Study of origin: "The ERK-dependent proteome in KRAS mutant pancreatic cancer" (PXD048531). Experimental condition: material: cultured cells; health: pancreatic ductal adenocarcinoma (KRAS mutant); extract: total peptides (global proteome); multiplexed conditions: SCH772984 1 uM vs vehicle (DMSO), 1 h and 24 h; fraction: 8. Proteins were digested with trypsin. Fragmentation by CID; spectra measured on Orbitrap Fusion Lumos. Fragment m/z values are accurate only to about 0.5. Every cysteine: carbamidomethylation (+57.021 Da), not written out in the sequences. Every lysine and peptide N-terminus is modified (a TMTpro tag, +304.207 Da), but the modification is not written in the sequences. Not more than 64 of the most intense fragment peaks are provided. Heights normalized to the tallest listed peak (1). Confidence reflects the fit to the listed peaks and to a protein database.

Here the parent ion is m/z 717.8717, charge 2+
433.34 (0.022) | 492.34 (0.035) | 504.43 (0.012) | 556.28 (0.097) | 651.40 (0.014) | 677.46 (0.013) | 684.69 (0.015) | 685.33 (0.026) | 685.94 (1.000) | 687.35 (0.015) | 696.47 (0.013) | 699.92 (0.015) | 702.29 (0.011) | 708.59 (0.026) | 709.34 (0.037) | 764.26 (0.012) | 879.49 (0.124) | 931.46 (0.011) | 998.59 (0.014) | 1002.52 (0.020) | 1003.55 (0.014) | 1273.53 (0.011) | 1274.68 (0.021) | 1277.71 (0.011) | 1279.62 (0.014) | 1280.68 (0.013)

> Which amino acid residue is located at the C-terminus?
Arginine, i.e. R.

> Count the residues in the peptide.
Peptide length = 9 residues.

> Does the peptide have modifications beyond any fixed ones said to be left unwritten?
Yes, this peptide has oxidation on M7.

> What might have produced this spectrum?
QAFIDFM[Oxidation]SR
Certainty: near certain

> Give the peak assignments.
y4 = 556.28; y8 = 1002.52; b1 = 433.34; b3 = 651.40; b5 = 879.49; y8 isotope = 1003.55

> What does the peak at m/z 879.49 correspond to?
m/z 879.49 corresponds to b5, i.e. the first 5 residues (QAFID), charge 1+.